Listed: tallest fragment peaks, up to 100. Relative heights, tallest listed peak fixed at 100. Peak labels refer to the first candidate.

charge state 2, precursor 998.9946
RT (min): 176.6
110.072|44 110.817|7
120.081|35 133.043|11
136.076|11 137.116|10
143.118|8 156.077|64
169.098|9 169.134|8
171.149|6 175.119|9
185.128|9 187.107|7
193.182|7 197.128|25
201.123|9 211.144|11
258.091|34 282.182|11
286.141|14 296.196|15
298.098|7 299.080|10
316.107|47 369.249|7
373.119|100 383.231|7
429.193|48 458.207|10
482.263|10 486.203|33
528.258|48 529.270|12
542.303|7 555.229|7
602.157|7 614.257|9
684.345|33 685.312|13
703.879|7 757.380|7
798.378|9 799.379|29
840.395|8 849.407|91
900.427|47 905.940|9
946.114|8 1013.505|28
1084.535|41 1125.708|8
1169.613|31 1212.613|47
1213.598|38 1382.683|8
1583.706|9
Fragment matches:
156.08,y1 +H
316.11,y2 +C[+57.0215]
429.19,y3 +L
528.26,y4 +V
684.35,y6 +GV
799.38,y7 +D
900.43,y8 +T
1013.51,y9 +L
1084.54,y10 +A
1212.61,y12 +GA
849.41,y16++
905.94,y17++ +L
187.11,b2 +VS
298.10,y2-H2O
840.40,y16-H2O++
169.10,b2-H2O
282.18,b3-H2O
185.13,int AL
201.12,int SL
211.14,int LP
258.09,int PC[+57.0215]
286.14,int DLG
369.25,int GVVL
373.12,int PC[+57.0215]D
458.21,int SLPC[+57.0215]
486.20,int LPC[+57.0215]D
614.26,int PC[+57.0215]DLGA
110.07,immonium H
133.04,immonium C(cam)
Suggested sequence: VSLPC[+57.0215]DLGAALTDGVVLC[+57.0215]H (99%)
Formula: C85H141N23O28S2
Theoretical neutral mass: 1995.9758 Da
Bonds covered: 12 of 18
Protein: DISP complex protein LRCH3 (LRCH3, Q96II8)
Location: 672-690
Precursor neutral mass: 1995.975 Da

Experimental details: Material from Homo sapiens was analysed. The sample: material: formalin-fixed paraffin-embedded tumor tissue; clinical group: diffuse large B-cell lymphoma; mixed: patient tumor and super-SILAC cell line standard; extract: tryptic peptides, strong anion exchange fractionation. MS/MS fragmentation: HCD.